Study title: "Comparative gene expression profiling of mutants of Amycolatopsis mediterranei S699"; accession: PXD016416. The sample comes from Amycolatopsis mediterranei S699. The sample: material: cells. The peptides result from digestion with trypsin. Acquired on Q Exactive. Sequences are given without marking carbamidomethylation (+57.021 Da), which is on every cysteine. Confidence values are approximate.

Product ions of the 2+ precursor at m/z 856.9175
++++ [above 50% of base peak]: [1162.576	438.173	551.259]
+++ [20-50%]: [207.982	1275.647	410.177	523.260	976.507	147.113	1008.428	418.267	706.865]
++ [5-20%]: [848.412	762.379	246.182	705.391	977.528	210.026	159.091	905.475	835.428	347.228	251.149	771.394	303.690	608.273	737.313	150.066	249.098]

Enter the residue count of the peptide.
Peptide length = 16 residues.

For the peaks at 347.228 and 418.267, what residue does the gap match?
Spacing 71.039 -> alanine (A), residue mass 71.037.

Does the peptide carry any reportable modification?
No, nothing to report.

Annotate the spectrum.
y1 (147.113); W immonium (159.091); y2 (246.182); internal HL (251.149); y3 (347.228); a4 (410.177); y4 (418.267); b4 (438.173); a5 (523.260); b5 (551.259); b6 (608.273); y6 (705.391); y13 2+ (706.865); b7 (737.313); y14-NH3 2+ (762.379); precursor-NH3 2+ (848.412); y8 (905.475); y9 (976.507); b10 (1008.428); y11 (1162.576); y12 (1275.647)

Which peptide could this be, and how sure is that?
GDQHLGEAAEWTATVK (very high, 99%)

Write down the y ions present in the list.
y1, y2, y3, y4, y6, y8, y9, y11, y12 and y13.